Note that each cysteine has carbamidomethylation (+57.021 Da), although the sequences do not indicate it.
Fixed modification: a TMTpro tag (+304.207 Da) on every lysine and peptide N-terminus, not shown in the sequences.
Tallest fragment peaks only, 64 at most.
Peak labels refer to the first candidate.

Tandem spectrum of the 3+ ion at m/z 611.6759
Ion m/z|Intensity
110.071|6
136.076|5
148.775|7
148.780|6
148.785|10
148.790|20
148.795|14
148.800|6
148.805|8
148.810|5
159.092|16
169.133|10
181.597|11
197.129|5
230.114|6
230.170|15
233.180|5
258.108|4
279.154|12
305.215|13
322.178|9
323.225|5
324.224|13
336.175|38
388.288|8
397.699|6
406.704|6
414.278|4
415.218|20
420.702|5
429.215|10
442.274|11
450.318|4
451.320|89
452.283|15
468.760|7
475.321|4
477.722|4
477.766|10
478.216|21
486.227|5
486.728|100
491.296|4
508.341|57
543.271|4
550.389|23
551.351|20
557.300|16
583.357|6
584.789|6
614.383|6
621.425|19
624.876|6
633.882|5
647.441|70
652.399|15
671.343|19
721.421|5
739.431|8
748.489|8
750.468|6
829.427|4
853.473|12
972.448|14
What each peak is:
- y1 +K, 451.32
- y2 +V, 550.39
- y3 +P, 647.44
- y3++, 324.22
- y4 +T, 748.49
- b1 +H, 442.27
- b2 +D, 557.30
- b2++, 279.15
- b3 +N, 671.34
- b3++, 336.18
- b4++ +W, 429.22
- b5 +D, 972.45
- b5++, 486.73
- b6++ +L, 543.27
- b4-NH3++, 420.70
- b5-H2O++, 477.72
- b5-NH3++, 478.22
- b7-H2O++, 584.79
- a1, 414.28
- internal PV-CO, 169.13
- internal PV, 197.13
- imm(H), 110.07
- imm(W), 159.09
- tag ion, 305.22
Proposed peptide: HDNWDLTPVK
Certainty: near certain
Close rivals: none
Share of listed intensity explained: 57% | Cleavages seen: 9 of 9 | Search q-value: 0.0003 | Precursor neutral mass: 1832.006 Da | Stretches of unproven order: none

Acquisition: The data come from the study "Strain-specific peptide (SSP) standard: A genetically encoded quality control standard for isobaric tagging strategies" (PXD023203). Taxon: Mus musculus. A TMTpro 16-plex reference sample built from liver proteomes of eight genetically divergent mouse strains serves as a standard to measure reporter-ion interference, using peptides carrying strain-specific missense variants. The same mixed standard was injected in triplicate with three acquisition methods (high-resolution MS2, SPS-MS3, real-time-search MS3), each with and without FAIMS ion mobility. The sample: material: liver; mixed channels: liver from 8 mouse strains (129S1/SvImJ, A/J, C57BL/6J, CAST/EiJ, NOD/ShiLtJ, NZO/HlLtJ, PWK/PhJ, WSB/EiJ). The proteins had been digested by trypsin. Mass spectrometer: Orbitrap Eclipse. Fragmentation method: HCD.